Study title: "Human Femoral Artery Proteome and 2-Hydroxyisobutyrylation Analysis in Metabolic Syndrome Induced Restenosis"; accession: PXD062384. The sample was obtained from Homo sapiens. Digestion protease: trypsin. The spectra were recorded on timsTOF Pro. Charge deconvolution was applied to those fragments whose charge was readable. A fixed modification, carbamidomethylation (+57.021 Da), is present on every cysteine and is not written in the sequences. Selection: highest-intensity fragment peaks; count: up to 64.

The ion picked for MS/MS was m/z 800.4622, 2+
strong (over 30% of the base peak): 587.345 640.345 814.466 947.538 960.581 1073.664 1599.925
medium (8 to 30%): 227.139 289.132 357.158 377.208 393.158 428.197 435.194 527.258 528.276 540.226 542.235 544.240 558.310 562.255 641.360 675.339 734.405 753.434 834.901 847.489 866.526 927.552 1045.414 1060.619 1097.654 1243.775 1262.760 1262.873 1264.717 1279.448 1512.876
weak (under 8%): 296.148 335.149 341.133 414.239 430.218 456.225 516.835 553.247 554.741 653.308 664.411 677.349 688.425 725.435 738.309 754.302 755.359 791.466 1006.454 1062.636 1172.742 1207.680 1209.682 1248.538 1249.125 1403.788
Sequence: PVCAVLLLFPITEK [90%]
PTMs: only the fixed ones
Theoretical neutral mass: 1598.9106 Da
Measured neutral mass: 1598.910 Da
Peak identities: 960.581 y8, 1073.664 y9, 587.345 y5, 1599.925 prec, 640.345 b6, 734.405 y6, 753.434 b7, 357.158 b3, 377.208 y3, 847.489 y7, 1243.775 y11, 527.258 b5, 428.197 b4, 866.526 b8, 1172.742 y10, 791.466 prec-H2O++, 725.435 a7, 1403.788 y12